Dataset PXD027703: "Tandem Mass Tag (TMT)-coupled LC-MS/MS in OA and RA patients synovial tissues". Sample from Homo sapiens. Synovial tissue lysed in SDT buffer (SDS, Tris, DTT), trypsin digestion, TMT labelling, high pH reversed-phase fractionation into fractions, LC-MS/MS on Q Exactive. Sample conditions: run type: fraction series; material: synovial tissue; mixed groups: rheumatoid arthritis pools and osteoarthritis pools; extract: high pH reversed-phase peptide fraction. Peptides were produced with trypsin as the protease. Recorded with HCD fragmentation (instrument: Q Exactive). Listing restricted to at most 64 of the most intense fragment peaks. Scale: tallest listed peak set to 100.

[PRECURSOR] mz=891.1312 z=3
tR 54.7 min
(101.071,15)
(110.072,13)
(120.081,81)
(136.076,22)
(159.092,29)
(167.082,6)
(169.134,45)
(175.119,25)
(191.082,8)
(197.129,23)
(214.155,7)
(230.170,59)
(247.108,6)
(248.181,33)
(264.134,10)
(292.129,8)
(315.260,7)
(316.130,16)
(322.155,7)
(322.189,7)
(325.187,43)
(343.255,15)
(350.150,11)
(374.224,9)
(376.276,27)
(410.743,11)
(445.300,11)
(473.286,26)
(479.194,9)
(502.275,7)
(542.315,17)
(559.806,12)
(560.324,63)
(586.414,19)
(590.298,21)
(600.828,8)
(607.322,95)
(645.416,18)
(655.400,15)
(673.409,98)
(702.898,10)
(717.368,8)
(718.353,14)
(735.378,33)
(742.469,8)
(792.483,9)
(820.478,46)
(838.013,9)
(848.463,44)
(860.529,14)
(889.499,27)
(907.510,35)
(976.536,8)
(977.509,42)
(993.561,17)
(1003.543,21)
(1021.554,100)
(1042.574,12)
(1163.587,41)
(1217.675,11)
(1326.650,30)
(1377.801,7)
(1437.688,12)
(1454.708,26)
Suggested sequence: [+229.1629]-SGVSLFSNPVQYWEIQPSTFR (prob. 99%)
Modified residues: a TMT 6/10/11-plex tag on the N-terminus; Elemental formula: C121[13C]4H184N29[15N]O35; Monoisotopic mass: 2670.3645 Da; Precursor mass error: +2.7 ppm; Share of listed intensity explained: 82%; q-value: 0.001; From protein: Decorin (DCN, P07585); Position in protein: 325-345; Taxon: Homo sapiens; Precursor neutral mass: 2670.372 Da; Peptide ends: one end was not made by the enzyme; Residues the ladder does not order: S1-G2, V3-S4, P9-V10, P17-T19
Labelled peaks:
175.119  y1
322.189  y2
607.322  y5
735.378  y6
848.463  y7
977.509  y8
1163.587  y9
1326.650  y10
1454.708  y11
374.224  b2
560.324  b4
673.409  b5
820.478  b6
907.510  b7
1021.554  b8
1217.675  b10
590.298  y5-NH3
717.368  y6-H2O
718.353  y6-NH3
1437.688  y11-NH3
542.315  b4-H2O
655.400  b5-H2O
889.499  b7-H2O
1003.543  b8-H2O
445.300  a3
645.416  a5
792.483  a6
993.561  a8
169.134  int. PV-CO
197.129  int. PV
264.134  int. QY-CO
292.129  int. QY
316.130  int. WE
322.155  int. YW-CO
325.187  int. PVQ
350.150  int. YW
479.194  int. YWE
101.071  Imm-Q
120.081  Imm-F
136.076  Imm-Y
159.092  Imm-W
230.170  whole tag